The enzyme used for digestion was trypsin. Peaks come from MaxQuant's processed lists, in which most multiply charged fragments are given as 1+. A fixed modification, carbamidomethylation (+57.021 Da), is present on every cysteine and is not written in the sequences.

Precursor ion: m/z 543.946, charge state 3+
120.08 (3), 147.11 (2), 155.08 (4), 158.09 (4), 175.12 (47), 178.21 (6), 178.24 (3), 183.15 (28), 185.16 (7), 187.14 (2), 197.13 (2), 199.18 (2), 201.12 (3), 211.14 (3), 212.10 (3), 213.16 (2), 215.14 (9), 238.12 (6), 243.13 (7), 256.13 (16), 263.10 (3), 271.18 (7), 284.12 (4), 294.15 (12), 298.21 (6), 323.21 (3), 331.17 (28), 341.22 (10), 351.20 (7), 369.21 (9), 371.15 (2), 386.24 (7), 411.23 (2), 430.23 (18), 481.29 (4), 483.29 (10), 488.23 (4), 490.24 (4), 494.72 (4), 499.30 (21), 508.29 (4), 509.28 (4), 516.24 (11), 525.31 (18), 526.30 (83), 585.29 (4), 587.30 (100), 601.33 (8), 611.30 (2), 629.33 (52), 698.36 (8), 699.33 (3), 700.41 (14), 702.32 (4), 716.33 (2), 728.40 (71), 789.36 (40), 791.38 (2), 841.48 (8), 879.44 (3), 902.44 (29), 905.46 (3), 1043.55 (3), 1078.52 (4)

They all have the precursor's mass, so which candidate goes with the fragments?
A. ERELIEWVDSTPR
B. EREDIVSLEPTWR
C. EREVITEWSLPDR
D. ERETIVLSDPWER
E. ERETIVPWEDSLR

D. Ion types: b and y; matched: 1 for A, 1 for B, 3 for C, 12 for D and 5 for E.

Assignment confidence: 0.99
Peak annotations: 158.09 [y(1)-NH3+]; 175.12 [y(1)+]; 185.16 [int(IV-CO)]; 187.14 [int(TI-CO)]; 197.13 [int(TI-H2O)]; 201.12 [int(LS)]; 213.16 [int(IV)]; 215.14 [int(TI)]; 294.15 [y(4)++]; 490.24 [y(3)+]; 516.24 [b(4)+]; 587.30 [y(4)+]; 601.33 [a(5)+]; 629.33 [b(5)+]; 700.41 [a(6)+]; 702.32 [y(5)+]; 728.40 [b(6)+]; 789.36 [y(6)+]; 841.48 [b(7)+]; 902.44 [y(7)+]; 1043.55 [b(9)+]